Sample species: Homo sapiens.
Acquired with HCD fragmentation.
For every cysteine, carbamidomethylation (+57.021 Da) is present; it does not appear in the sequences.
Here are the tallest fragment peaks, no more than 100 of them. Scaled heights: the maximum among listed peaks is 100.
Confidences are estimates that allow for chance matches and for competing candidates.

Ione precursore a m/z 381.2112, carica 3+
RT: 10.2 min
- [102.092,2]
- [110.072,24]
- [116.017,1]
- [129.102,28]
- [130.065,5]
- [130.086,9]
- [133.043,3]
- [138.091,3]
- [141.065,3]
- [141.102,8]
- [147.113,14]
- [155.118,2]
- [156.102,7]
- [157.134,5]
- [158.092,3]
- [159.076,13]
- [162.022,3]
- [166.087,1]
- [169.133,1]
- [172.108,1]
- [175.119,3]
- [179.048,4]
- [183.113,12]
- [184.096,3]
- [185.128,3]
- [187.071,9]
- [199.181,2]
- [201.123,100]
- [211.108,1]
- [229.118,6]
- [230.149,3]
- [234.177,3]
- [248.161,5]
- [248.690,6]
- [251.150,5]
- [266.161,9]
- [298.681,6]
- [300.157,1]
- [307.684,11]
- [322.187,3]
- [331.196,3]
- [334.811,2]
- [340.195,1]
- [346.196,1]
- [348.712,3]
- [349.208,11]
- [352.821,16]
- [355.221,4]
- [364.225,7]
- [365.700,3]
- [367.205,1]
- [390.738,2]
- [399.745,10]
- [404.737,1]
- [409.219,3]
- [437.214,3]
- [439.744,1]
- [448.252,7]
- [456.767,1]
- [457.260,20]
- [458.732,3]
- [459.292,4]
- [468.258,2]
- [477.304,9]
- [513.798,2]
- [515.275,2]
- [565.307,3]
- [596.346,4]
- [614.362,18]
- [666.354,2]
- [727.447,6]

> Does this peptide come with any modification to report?
Yes: deamidation on N3.

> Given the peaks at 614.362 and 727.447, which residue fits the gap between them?
gap=113.085; residue=leucine or isoleucine (L/I); residue mass=113.084

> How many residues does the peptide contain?
10 residues in total.

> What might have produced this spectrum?
DLN(+0.98)ALHKTTK (0.99)

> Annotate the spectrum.
201.12 [a2] | 129.10 [y1-H2O] | 110.07 [imm(H)] | 457.26 [y8 2+] | 614.36 [y5] | 147.11 [y1] | 159.08 [int. N(+0.98)A-CO] | 349.21 [y3] | 307.68 [y5 2+] | 399.75 [y7 2+] | 130.09 [y1-NH3] | 266.16 [int. HK] | 187.07 [int. N(+0.98)A] | 477.30 [y4] | 364.23 [y6 2+] | 448.25 [y8-H2O 2+] | 727.45 [y6] | 229.12 [b2] | 298.68 [y5-H2O 2+] | 248.16 [y2] | 251.15 [int. LH] | 157.13 [int. AL-CO] | 596.35 [y5-H2O] | 355.22 [y6-H2O 2+] | 459.29 [y4-H2O] | 437.21 [int. N(+0.98)ALH] | 230.15 [y2-H2O] | 331.20 [y3-H2O] | 185.13 [int. AL] | 322.19 [int. ALH] | 390.74 [y7-H2O 2+] | 513.80 [y9 2+] | 468.26 [int. HKTT] | 211.11 [b2-H2O] | 300.16 [int. LN(+0.98)A]

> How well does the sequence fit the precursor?
theoretical_mz=381.2119; error=-1.9 ppm.

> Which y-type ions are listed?
y1, y2, y3, y4, y5, y6, y7, y8 and y9.